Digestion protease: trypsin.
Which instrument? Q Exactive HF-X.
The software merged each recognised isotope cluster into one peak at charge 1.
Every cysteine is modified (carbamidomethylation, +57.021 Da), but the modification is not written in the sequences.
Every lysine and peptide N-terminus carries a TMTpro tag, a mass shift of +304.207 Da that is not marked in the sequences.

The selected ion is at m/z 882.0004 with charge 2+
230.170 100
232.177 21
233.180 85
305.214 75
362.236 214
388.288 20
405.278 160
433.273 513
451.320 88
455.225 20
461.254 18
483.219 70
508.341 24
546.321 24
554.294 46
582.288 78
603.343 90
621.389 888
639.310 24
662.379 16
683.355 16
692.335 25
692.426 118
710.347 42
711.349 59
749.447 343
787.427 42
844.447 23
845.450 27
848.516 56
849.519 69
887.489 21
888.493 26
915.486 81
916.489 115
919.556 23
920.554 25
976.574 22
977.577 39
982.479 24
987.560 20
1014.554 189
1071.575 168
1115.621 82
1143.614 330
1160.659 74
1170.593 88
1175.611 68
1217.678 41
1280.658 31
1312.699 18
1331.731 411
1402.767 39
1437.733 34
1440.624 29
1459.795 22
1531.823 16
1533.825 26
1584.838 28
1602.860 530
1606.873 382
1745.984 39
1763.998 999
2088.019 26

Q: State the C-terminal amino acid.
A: K, that is, lysine.

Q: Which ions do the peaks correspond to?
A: 305.214 intact tag | 362.236 b_1 | 405.278 a_2 | 433.273 b_2 | 451.320 y_1 | 483.219 int. P[Oxidation]GPSGA | 508.341 y_2 | 546.321 b_3 | 603.343 b_4 | 621.389 y_3 | 692.426 y_4 | 749.447 y_5 | 787.427 b_6 | 844.447 b_7 | 848.516 y_6 | 887.489 a_8 | 915.486 b_8 | 919.556 y_7 | 920.554 y_7 isotope | 976.574 y_8 | 1014.554 b_9 | 1071.575 b_10 | 1160.659 y_10 | 1217.678 y_11

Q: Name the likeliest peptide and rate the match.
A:
* GAP[Oxidation]GPSGAVGAP[Oxidation]GK - 90%

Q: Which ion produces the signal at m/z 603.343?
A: Identity of m/z 603.343: b_4 - the first 4 residues (GAPG), charge 1+.